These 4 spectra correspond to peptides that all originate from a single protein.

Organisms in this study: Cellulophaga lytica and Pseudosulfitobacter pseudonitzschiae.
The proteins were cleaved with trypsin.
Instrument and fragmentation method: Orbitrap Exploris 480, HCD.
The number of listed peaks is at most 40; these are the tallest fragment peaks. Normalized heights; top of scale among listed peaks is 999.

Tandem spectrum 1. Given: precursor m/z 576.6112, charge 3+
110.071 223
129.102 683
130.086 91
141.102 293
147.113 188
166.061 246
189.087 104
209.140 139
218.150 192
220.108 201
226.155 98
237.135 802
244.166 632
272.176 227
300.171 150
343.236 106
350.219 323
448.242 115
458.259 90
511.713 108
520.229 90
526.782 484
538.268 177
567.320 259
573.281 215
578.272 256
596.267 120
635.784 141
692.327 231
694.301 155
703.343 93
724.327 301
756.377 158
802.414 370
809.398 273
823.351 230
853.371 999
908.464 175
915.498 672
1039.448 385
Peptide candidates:
- DTKIDFGKEMDTEAK, 0.99
Fragment matches: 147.113 -> y1 +K; 218.150 -> y2 +A; 448.242 -> y4 +TE; 694.301 -> y6 +MD; 823.351 -> y7 +E; 578.272 -> y10++ +FGK; 635.784 -> y11++ +D; 692.327 -> y12++ +I; 756.377 -> y13++ +K; 538.268 -> y14+++ +T; 458.259 -> b4; 129.102 -> y1-H2O; 130.086 -> y1-NH3; 189.087 -> a2
Probable co-eluting peptide: VHIVNMDVPK/2 at m/z 576.32, with 237.135 -> b2; 244.166 -> y2; 343.236 -> y3; 350.219 -> b3; 703.343 -> y6; 802.414 -> y7; 809.398 -> b7; 908.464 -> b8; 915.498 -> y8

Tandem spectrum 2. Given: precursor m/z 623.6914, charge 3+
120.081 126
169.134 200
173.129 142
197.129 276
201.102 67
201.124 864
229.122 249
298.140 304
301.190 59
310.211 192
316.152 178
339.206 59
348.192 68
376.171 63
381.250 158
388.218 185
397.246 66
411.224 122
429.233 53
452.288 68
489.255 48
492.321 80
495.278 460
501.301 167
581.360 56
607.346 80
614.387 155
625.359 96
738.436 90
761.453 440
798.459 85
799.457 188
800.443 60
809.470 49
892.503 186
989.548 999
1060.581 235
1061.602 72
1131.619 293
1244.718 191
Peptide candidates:
- DLSLPVIAAPMFLISGPK, 0.99
Fragment matches: 301.190 -> y3 +GPK; 388.218 -> y4 +S; 501.301 -> y5 +I; 614.387 -> y6 +L; 761.453 -> y7 +F; 892.503 -> y8 +M; 989.548 -> y9 +P; 495.278 -> y9++; 1060.581 -> y10 +A; 1131.619 -> y11 +A; 1244.718 -> y12 +I; 229.122 -> b2 +DL; 316.152 -> b3 +S; 429.233 -> b4 +L; 625.359 -> b6 +PV; 738.436 -> b7 +I; 809.470 -> b8 +A; 298.140 -> b3-H2O; 411.224 -> b4-H2O; 607.346 -> b6-H2O; 201.124 -> a2; 169.134 -> int. PV-CO; 197.129 -> int. PV; 310.211 -> int. LPV; 376.171 -> int. PMF; 381.250 -> int. PVIA; 397.246 -> int. SLPV; 452.288 -> int. PVIAA; 489.255 -> int. PMFL; 120.081 -> imm F

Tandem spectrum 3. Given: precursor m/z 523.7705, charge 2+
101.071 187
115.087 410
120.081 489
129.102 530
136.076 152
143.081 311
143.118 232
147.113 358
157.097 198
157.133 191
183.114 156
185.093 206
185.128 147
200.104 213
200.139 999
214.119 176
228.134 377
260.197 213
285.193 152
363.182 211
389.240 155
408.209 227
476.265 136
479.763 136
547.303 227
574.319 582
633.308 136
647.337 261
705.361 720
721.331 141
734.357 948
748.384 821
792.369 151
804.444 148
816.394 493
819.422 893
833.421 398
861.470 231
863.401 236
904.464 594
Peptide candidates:
- AAGITEEDLK, 0.90
Fragment matches: 147.113 -> y1 +K; 260.197 -> y2 +L; 633.308 -> y5 +EED; 734.357 -> y6 +T; 904.464 -> y8 +GI; 143.081 -> b2 +AA; 200.104 -> b3 +G; 129.102 -> y1-H2O; 115.087 -> a2

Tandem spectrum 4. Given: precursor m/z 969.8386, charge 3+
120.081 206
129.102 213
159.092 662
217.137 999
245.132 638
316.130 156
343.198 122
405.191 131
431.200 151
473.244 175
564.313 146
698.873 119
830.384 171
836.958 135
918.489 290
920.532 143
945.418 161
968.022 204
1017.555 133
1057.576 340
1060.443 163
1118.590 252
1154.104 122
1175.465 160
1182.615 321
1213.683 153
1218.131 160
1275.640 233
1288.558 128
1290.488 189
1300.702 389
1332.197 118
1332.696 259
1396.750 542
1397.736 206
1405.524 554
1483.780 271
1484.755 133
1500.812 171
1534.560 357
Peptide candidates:
- MIIDAGASDVVYTASISGVHANFLGASLK, 0.99
Fragment matches: 920.532 -> y9; 1057.576 -> y10 +H; 1213.683 -> y12 +GV; 1300.702 -> y13 +S; 1500.812 -> y15 +SI; 836.958 -> y17++ +TA; 918.489 -> y18++ +Y; 968.022 -> y19++ +V; 1017.555 -> y20++ +V; 1118.590 -> y22++ +SD; 1154.104 -> y23++ +A; 1182.615 -> y24++ +G; 1218.131 -> y25++ +A; 1275.640 -> y26++ +D; 1332.197 -> y27++ +I; 245.132 -> b2 +MI; 473.244 -> b4 +ID; 129.102 -> y1-H2O; 1396.750 -> y14-NH3; 698.873 -> y14-NH3++; 1483.780 -> y15-NH3; 217.137 -> a2; 120.081 -> imm F; 1332.696 -> y27++ iso1

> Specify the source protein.
2-nitropropane dioxygenase NPD (Celly_1059, F0RET3, Cellulophaga lytica).

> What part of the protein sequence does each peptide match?
DLSLPVIAAPMFLISGPK (10-27), MIIDAGASDVVYTASISGVHANFLGASLK (222-250), AAGITEEDLK (251-260), DTKIDFGKEMDTEAK (262-276).

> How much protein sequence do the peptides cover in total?
22% coverage, from 72 of 324 residues.